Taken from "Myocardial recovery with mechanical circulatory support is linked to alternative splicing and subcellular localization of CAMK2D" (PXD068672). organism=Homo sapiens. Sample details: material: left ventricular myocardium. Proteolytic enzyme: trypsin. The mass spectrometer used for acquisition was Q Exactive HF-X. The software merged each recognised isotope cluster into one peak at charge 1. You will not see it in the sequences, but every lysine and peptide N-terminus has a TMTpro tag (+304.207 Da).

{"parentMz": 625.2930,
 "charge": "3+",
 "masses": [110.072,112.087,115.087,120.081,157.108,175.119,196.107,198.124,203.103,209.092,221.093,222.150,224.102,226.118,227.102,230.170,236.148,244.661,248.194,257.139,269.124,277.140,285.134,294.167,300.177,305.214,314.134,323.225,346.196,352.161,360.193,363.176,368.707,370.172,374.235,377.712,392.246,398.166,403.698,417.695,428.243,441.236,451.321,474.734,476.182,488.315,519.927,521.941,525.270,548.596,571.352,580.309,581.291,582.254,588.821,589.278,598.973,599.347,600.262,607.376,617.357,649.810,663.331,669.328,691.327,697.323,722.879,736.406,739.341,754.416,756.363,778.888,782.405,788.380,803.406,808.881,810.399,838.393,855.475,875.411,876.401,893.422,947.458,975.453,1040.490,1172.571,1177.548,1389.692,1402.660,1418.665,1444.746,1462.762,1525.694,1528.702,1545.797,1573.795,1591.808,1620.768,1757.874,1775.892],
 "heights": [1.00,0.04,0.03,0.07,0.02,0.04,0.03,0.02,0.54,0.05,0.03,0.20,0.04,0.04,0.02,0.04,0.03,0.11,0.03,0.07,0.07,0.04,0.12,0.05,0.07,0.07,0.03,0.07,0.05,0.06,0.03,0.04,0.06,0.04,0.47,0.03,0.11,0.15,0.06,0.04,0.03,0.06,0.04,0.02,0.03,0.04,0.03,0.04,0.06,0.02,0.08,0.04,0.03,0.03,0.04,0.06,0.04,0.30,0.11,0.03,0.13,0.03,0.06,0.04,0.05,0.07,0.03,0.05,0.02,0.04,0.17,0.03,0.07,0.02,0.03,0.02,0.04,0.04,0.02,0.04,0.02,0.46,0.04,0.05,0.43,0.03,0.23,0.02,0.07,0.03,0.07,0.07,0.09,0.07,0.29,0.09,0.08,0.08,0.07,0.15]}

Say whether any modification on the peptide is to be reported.
Yes. Modification(s): phosphorylation on S1.

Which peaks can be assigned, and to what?
y2 +PS: 203.103
y6: 600.262
y7 +R: 756.363
y8 +H: 893.422
y9 +F: 1040.490
y10 +H: 1177.548
y10 2+: 589.278
y12 +PQ: 1402.660
b3 +S[+79.9663]PQ: 697.323
b4 2+ +H: 417.695
y3-H2O: 314.134
y6-H2O: 582.254
y7-NH3: 739.341
y7-NH3 2+: 370.172
y8-H2O: 875.411
y8-NH3: 876.401
b3-H3PO4: 599.347
b4-H3PO4: 736.406
b4-H3PO4 2+: 368.707
b7-H3PO4 2+: 588.821
b10-H3PO4: 1444.746
b10-NH3: 1525.694
b10-H3PO4 2+: 722.879
b11-H3PO4: 1573.795
a3: 669.328
internal PQ-CO: 198.124
internal EP-H2O: 209.092
internal PQ: 226.118
internal EP: 227.102
internal HF-CO: 257.139
internal PGN: 269.124
internal HF: 285.134
internal HR: 294.167
internal PQH: 363.176
internal PGNE: 398.166
internal FHR: 441.236
internal PQHFHR: 803.406
imm H: 110.072
imm R-NH3: 112.087
imm F: 120.081
intact tag: 305.214

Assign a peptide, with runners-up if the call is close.
S[+79.9663]PQHFHRPGNEPS
P(correct): 99%

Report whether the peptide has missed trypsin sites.
No, none.

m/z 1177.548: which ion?
Peak at m/z 1177.548, assigned y10: the last 10 residues (HFHRPGNEPS), charge 1+.